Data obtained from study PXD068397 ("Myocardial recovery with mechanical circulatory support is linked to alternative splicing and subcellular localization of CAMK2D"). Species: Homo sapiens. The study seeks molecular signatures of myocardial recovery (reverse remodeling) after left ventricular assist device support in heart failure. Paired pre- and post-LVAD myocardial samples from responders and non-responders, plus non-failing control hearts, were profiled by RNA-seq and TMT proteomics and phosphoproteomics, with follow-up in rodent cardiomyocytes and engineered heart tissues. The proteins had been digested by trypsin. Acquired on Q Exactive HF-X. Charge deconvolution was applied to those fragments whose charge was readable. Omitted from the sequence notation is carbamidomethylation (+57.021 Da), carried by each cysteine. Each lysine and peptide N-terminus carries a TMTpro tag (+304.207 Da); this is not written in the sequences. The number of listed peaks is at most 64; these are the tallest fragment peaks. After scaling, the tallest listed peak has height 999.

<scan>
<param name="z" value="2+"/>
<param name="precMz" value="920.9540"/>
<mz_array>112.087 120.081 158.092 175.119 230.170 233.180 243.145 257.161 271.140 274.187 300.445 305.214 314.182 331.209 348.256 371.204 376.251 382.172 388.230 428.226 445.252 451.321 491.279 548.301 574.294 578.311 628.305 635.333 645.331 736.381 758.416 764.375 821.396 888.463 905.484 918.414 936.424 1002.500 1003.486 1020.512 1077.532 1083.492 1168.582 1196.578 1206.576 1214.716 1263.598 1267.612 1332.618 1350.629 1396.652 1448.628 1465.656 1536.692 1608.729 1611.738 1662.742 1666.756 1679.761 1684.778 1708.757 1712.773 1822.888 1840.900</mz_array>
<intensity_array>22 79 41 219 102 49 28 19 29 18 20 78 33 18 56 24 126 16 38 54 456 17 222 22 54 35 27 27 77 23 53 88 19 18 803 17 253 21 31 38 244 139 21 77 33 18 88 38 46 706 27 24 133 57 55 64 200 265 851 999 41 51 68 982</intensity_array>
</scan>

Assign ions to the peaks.
ion	m/z
y1	175.119
y2	274.187
y3	331.209
y4	388.230
y5	445.252
y6	574.294
y7	645.331
y8	758.416
y9	905.484
y10	1020.512
y11	1077.532
y12	1206.576
y13	1263.598
y14	1350.629
y15	1465.656
b1	376.251
b2	491.279
b3	578.311
b4	635.333
b5	764.375
b6	821.396
b7	936.424
b8	1083.492
b9	1196.578
b10	1267.612
b11	1396.652
y1-NH3	158.092
y2-NH3	257.161
y3-NH3	314.182
y4-NH3	371.204
y5-NH3	428.226
y7-NH3	628.305
y9-NH3	888.463
y10-H2O	1002.500
y10-NH3	1003.486
y14-H2O	1332.618
y15-NH3	1448.628
b7-H2O	918.414
a1	348.256
a5	736.381
a9	1168.582
prec	1840.900
GGGV internal	271.140
Imm-R-NH3	112.087
Imm-F	120.081
tag ion	305.214

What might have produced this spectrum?
ADSGEGDFLAEGGGVR
Probability: 99%

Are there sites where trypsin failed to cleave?
Missed sites: 0.